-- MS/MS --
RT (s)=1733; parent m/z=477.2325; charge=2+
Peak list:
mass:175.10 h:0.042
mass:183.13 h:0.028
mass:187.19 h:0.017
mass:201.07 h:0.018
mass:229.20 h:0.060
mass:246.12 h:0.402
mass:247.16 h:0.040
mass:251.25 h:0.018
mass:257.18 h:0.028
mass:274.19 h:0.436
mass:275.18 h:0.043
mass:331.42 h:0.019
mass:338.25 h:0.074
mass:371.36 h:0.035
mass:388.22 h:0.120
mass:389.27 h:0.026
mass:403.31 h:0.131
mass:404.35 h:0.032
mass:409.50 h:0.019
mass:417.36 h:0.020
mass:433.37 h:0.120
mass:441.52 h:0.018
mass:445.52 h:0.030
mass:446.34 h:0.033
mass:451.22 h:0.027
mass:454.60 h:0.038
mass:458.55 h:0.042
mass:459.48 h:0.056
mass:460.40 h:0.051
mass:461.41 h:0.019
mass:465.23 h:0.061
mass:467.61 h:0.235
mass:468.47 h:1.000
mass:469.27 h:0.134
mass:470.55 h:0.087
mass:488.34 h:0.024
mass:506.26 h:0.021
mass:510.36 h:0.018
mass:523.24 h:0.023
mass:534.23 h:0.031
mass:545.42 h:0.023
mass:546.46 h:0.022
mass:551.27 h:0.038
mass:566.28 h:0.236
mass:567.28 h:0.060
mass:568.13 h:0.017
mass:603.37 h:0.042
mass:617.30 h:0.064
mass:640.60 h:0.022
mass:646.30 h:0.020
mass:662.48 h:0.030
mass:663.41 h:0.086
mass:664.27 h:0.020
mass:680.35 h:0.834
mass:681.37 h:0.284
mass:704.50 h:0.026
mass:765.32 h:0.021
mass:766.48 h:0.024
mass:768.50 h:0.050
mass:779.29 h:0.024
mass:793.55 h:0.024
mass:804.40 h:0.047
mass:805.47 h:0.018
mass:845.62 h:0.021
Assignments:
468.47: precursor-H2O++
680.35: y5
274.19: y2 or b2
246.12: a2
681.37: y5 isotope
566.28: y4
403.31: y3
388.22: b3
663.41: y5-NH3 or b5-NH3
567.28: y4 isotope
175.10: y1
551.27: b4
404.35: y3 isotope
534.23: b4-NH3
389.27: b3 isotope
779.29: b6
523.24: a4
Match: C[Carbamidomethyl]LNYEVR
How sure: 99%
Elemental formula: C40H64N12O13S | Monoisotopic mass: 952.4437 Da | Precursor mass error: +7.1 ppm | Intensity explained: 66% | Bond coverage: 4 of 6 | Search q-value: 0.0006 | Protein: Mucin-5AC (MUC5AC, P98088) | Precursor neutral mass: 952.450 Da | Termini: one end was not made by the enzyme | Order not shown by the fragments: C1-L2, E5-V6

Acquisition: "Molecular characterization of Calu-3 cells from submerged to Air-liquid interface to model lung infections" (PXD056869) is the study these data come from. In terms of species, the sample is from Homo sapiens. The sample: strain: Calu-3; material: lung epithelial cells. The digesting enzyme was trypsin. Setup: LTQ Orbitrap Velos, CID. Fragment masses are of low resolution, good to about 0.5 m/z.